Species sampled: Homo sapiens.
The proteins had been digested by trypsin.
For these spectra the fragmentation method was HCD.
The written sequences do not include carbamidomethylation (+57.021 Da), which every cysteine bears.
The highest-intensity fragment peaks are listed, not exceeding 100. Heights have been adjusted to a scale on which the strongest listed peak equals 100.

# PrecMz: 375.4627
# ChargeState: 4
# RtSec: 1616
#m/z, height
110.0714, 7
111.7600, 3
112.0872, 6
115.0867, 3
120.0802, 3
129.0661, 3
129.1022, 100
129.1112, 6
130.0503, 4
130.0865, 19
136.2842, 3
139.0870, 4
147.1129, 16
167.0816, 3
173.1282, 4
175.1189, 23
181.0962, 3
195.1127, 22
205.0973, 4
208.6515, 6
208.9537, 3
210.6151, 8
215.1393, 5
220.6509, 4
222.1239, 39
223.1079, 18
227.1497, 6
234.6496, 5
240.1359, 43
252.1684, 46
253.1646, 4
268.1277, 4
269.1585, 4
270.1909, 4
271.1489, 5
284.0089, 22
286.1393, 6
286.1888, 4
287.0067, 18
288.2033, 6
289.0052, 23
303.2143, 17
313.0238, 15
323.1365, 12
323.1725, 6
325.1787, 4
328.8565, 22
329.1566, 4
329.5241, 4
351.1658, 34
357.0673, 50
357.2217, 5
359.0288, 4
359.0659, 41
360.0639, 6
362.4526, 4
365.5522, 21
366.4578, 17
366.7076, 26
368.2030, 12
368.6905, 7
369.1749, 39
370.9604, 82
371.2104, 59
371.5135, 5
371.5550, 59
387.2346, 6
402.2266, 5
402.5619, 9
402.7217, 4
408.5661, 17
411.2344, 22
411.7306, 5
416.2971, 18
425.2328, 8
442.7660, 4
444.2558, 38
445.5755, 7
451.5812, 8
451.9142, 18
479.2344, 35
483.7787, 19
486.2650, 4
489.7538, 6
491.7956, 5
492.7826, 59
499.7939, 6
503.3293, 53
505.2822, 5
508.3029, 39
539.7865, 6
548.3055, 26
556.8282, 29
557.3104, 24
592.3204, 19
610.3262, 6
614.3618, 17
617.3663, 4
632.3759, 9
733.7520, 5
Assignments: y1-H2O = 129.1022; p-H2O++++ = 370.9604; y9+++ = 371.5550; p-NH3++++ = 371.2104; y4 = 503.3293; y4++ = 252.1684; b2-H2O = 240.1359; b3-H2O = 369.1749; y8++ = 508.3029; y9++ = 556.8282; y1-NH3 = 130.0865; y3 = 416.2971; y5-H2O = 614.3618; y2 = 303.2143; y1 = 147.1129; PNR internal = 368.2030; y5 = 632.3759; b11+++ = 451.5812; b7-H2O++ = 425.2328; b6-H2O++ = 368.6905; b8-H2O++ = 489.7538; immonium R-NH3 = 112.0872; y3++ = 208.6515; y8-NH3++ = 499.7939; PNRLE internal = 610.3262; SLR internal = 357.2217; RLES internal = 486.2650; y7-NH3++ = 442.7660; y2-NH3 = 286.1888
Matches: {"EKEPNRLESLRK": "99%"}
PTMs: none
Monoisotopic mass: 1497.8263 Da
Precursor error: -3.1 ppm
Explained intensity: 45%
Backbone bonds with an ion: 7 of 11
Species: Homo sapiens
Order not fixed by the main ion series: E1-E3, N5-L7